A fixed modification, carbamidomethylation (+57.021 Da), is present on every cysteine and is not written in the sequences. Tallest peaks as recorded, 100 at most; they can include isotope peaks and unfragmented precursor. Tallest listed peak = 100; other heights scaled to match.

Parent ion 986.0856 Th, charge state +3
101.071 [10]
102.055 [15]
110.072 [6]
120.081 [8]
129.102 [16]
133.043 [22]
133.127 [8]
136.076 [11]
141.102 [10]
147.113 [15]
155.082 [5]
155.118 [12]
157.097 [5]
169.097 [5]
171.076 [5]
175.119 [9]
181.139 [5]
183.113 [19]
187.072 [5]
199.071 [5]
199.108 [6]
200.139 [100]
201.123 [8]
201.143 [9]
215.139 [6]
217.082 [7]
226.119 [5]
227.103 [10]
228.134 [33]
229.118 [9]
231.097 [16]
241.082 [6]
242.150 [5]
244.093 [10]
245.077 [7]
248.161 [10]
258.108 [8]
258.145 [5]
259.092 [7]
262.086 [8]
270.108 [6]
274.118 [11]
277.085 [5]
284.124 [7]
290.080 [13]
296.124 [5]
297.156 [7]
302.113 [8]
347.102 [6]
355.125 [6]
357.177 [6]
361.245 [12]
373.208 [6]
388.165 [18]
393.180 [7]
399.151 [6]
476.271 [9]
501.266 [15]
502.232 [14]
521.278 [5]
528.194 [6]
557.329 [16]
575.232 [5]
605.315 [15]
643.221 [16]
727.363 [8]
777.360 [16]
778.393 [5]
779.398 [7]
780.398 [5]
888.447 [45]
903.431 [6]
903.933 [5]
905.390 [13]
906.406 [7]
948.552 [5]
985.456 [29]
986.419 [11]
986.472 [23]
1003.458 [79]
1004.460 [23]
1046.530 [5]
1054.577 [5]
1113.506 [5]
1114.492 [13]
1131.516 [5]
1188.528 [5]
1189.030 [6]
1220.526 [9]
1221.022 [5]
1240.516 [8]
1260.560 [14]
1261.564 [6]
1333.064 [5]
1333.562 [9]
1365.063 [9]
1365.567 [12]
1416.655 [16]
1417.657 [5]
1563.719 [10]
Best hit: NICEGGEEM[Oxidation]DNKFGVEQPEGDEDLTK
Chance of being right: 99%
Modified residues: oxidation on M9; Protein: DNA-directed RNA polymerase II subunit RPB1 (POLR2A, P24928); Protein positions: 152-177
What each peak is:
101.07 Q immonium
102.06 E immonium
120.08 F immonium
129.10 y1-18
133.04 C(cam) immonium
147.11 y1
157.10 int(GV)
187.07 int(EG)
199.11 int(PE-28)
200.14 a2
201.12 int(VE-28)
201.14 a2 M+1
215.14 int(LT)
217.08 int(DE-28)
226.12 int(QP)
227.10 int(PE)
228.13 b2
229.12 int(VE)
231.10 int(EE-28)
241.08 int(EE-18)
244.09 int(EGG)
245.08 int(DE)
248.16 y2
258.11 int(EQ)
259.09 int(EE)
262.09 int(CE-28)
277.09 int(EM[Oxidation])
284.12 int(PEG)
290.08 int(CE)
347.10 int(CEG)
357.18 int(VEQ)
361.25 y3
388.17 b3
399.15 int(PEGD)
476.27 y4
502.23 y9^2
528.19 int(PEGDE)
605.32 y5
643.22 int(PEGDED)
777.36 y7
903.43 y16^2
903.93 y16^2 M+1
906.41 y8
1003.46 y9
1004.46 y9 M+1
1113.51 y10-18
1114.49 y10-17
1131.52 y10
1188.53 y22-64^2
1189.03 y22-64^2 M+1
1220.53 y22^2
1221.02 y22^2 M+1
1260.56 y11
1261.56 y11 M+1
1333.06 y24-64^2
1333.56 y24-64^2 M+1
1365.06 y24^2
1365.57 y24^2 M+1
1416.66 y13
1417.66 y13 M+1
1563.72 y14

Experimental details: Source species: Homo sapiens. Experimental condition: material: T lymphocyte nuclei; extract: TiO2 phosphopeptide enrichment; silac mix: resting vs IL-2 stimulated 5 min. Cleaved with trypsin. MS/MS fragmentation: HCD.